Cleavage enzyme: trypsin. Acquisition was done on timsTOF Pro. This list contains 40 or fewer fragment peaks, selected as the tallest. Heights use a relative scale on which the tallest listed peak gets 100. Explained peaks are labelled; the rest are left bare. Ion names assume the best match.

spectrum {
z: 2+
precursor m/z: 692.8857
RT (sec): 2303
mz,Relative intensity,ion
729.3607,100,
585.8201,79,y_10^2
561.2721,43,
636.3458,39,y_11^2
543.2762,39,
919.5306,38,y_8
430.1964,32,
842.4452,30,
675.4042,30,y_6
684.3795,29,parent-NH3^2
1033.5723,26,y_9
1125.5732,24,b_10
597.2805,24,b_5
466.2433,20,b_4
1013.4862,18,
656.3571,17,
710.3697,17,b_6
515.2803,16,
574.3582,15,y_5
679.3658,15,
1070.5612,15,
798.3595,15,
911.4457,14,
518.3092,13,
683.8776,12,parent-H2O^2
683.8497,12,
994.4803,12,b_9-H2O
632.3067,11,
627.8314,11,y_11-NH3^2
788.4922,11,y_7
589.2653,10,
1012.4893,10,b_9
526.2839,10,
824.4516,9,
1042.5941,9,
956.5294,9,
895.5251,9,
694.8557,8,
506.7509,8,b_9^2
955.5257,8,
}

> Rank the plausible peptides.
ITHNMLTSNILK
Estimated probability: 99%

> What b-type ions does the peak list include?
b4, b5, b6, b9 and b10.